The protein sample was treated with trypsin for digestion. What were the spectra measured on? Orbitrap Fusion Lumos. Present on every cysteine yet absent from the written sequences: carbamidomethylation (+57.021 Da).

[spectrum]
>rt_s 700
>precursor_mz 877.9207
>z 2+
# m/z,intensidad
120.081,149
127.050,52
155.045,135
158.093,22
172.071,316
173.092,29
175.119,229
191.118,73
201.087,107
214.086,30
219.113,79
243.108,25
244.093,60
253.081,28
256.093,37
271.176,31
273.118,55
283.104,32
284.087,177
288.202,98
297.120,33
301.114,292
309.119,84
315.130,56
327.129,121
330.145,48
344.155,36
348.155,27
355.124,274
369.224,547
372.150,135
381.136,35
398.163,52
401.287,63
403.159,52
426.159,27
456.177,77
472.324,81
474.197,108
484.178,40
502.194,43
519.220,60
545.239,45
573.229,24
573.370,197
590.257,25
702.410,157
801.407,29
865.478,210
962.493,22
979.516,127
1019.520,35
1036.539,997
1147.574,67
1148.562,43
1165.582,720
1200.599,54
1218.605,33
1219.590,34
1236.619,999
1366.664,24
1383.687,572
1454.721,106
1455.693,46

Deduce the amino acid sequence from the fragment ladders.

The 2+ precursor at m/z 877.9207 corresponds to a neutral mass of 1753.827 Da.

From the C-terminus, the y series, with water plus one proton (19.018) as its origin:
y1 175.119: +156.101 = R
y2 288.202: +113.083 = L/I
y3 401.287: +113.085 = L/I
y4 472.324: +71.037 = A
y5 573.370: +101.046 = T
y6 702.410: +129.040 = E
y7 865.478: +163.068 = Y
y8 979.516: +114.038 = N
y9 1036.539: +57.023 = G
y10 1165.582: +129.043 = E
y11 1236.619: +71.037 = A
y12 1383.687: +147.068 = F
y13 1454.721: +71.034 = A
MH+ - last y ion: 300.11 = a gap that fits H + Y, or N + W (order open)

b series, read from the N-terminus, starting from a proton (1.007):
b2 172.071: +171.064 = a gap that fits G + N (order open)
b3 301.114: +129.043 = E
b4 372.150: +71.036 = A
b5 519.220: +147.070 = F
b6 590.257: +71.037 = A

Reading, N- to C-terminus: {171.064}EAFAEGNYETALLR (unresolved stretches are given as masses). L stands for leucine or isoleucine, which have the same mass.

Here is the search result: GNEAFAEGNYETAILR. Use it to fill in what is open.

- GN: calculated 171.064, observed 171.064
Its calculated mass is 1753.827 Da, and the precursor gives 1753.827.

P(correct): 99%
Annotated peaks:
120.081,immonium F
155.045,b2-NH3
158.093,y1-NH3
172.071,b2
173.092,int(TA)
175.119,y1
191.118,int(AF-CO)
201.087,int(EA)
219.113,int(AF)
244.093,int(NE)
271.176,y2-NH3
273.118,a3
283.104,b3-H2O
284.087,b3-NH3
288.202,y2
297.120,int(NEA-H2O)
301.114,b3
315.130,int(NEA)
330.145,int(EAF-H2O)
344.155,a4
348.155,int(EAF)
355.124,b4-NH3
372.150,b4
401.287,y3
472.324,y4
502.194,b5-NH3
519.220,b5
573.229,b6-NH3
573.370,y5
590.257,b6
702.410,y6
865.478,y7
962.493,y8-NH3
979.516,y8
1019.520,y9-NH3
1036.539,y9
1147.574,y10-H2O
1148.562,y10-NH3
1165.582,y10
1218.605,y11-H2O
1219.590,y11-NH3
1236.619,y11
1366.664,y12-NH3
1383.687,y12
1454.721,y13